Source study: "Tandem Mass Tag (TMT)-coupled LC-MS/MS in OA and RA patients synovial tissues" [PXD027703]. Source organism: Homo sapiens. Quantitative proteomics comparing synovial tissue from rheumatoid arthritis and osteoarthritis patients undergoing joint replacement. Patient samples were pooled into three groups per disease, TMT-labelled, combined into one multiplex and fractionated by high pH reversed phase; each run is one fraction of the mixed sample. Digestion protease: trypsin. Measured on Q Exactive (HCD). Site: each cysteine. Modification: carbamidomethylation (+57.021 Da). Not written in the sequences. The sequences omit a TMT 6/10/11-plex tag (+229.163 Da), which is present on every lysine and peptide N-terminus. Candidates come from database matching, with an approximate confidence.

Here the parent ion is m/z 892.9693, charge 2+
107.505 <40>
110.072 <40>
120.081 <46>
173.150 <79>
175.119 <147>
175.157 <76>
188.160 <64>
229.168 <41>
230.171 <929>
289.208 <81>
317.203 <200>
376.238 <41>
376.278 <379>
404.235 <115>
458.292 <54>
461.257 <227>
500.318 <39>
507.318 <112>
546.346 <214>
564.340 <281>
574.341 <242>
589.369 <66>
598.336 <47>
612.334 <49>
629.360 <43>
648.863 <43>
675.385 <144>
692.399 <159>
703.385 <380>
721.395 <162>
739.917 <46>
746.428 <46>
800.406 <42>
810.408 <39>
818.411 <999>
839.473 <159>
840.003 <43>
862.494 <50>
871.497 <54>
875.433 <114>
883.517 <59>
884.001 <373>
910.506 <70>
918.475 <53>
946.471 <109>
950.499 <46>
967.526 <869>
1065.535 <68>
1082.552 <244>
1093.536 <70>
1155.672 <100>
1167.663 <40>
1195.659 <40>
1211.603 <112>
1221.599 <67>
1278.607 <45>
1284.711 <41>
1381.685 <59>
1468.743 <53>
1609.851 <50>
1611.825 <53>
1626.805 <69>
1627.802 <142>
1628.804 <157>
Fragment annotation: {"b6": 818.41, "whole tag": 230.17, "y7": 967.53, "b5": 703.39, "y1": 376.28, "y3": 564.34, "y8": 1082.55, "b4": 574.34, "b3": 461.26, "a4": 546.35, "b1": 317.20, "y5": 839.47, "y4": 692.40, "a5": 675.39, "b2": 404.24, "b7": 875.43, "y9": 1211.60, "y2": 507.32, "b8": 946.47, "a1": 289.21, "b9": 1093.54, "y6": 910.51, "y8-NH3": 1065.54, "b10": 1221.60, "y12": 1468.74, "a8": 918.48, "y7-NH3": 950.50, "imm(F)": 120.08, "b6-H2O": 800.41, "a2": 376.24}
Interpretation: SSGIEN[Deamidated]GAFQGMK [99%]
Modifications: deamidation on N6
Molecular formula: C71[13C]8H127N17[15N]2O25S
Error: +3.4 ppm
Share of listed intensity explained: 73%
Taxon: Homo sapiens
Observed mass: 1783.924 Da